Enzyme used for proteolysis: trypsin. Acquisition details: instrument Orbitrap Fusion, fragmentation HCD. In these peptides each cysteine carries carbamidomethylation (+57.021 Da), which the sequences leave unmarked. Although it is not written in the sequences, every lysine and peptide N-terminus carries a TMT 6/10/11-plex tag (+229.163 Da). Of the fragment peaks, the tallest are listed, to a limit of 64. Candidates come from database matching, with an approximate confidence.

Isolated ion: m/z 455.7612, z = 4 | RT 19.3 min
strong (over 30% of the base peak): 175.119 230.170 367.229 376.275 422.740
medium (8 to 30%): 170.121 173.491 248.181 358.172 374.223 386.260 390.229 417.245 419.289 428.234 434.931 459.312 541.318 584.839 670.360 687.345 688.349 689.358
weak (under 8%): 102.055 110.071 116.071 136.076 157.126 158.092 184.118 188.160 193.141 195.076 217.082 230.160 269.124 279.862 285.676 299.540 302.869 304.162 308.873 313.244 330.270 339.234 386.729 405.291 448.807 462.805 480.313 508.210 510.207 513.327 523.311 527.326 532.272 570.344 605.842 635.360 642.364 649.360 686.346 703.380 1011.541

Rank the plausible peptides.
HLKSEDEM[Oxidation]K, probability 0.99

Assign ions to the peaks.
376.275 -> y1 +K | 523.311 -> y2 +M[Oxidation] | 367.229 -> b1 +H | 184.118 -> b1^2 | 480.313 -> b2 +L | 419.289 -> b3^2 +K | 279.862 -> b3^3 | 462.805 -> b4^2 +S | 308.873 -> b4^3 | 527.326 -> b5^2 +E | 584.839 -> b6^2 +D | 390.229 -> b6^3 | 649.360 -> b7^2 +E | 459.312 -> y2-64 | 703.380 -> y4-64 | 339.234 -> a1 | 102.055 -> immonium E | 110.071 -> immonium H | 230.170 -> tag ion

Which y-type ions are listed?
y1 and y2.

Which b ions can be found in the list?
b1, b2, b3, b4, b5, b6 and b7.

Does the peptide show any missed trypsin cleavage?
Missed after K3; count 1.